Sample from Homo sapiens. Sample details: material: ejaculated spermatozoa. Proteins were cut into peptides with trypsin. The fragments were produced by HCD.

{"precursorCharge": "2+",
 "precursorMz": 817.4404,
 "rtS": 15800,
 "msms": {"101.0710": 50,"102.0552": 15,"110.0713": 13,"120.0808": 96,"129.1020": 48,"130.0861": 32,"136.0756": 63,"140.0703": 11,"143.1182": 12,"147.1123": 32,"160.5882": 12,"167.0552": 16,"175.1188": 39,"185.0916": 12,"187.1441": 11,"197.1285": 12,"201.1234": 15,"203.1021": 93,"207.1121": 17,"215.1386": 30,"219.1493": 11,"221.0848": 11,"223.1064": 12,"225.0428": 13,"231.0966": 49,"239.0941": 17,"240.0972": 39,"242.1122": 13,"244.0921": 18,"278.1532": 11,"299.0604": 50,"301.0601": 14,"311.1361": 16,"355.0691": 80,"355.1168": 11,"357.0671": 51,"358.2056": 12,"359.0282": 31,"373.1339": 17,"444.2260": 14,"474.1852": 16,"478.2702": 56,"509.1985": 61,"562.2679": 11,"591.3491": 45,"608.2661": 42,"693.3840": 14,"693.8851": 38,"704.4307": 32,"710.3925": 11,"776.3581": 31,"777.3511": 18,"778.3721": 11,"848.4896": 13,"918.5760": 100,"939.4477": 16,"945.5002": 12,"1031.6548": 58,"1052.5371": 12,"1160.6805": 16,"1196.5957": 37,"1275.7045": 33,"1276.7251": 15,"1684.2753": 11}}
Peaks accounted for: y1+ (147.1123), y2+ (278.1532), y4+ (478.2702), y5+ (591.3491), y6+ (704.4307), y8+ (918.5760), y9+ (1031.6548), y10+ (1160.6805), y11+ (1275.7045), b2+ (231.0966), b4+ (474.1852), y1-H2O+ (129.1020), y1-NH3+ (130.0861), y12-H2O++ (693.3840), y12-NH3++ (693.8851), a2+ (203.1021), int EQD (373.1339), Imm-Q (101.0710), Imm-E (102.0552)
Sequences that fit:
- TEQDEITLLLSLMK, near certain
PTMs: none | Molecular formula: C71H124N16O25S | Precursor mass error: +1.1 ppm | Cleavages seen: 10 of 13 | Protein match: Coiled-coil domain-containing protein 63 (CCDC63, Q8NA47) | Location: 68-81 | Species: Homo sapiens | Measured neutral mass: 1632.866 Da | Order taken from the database: T1-E2, T7-L8, S11-L12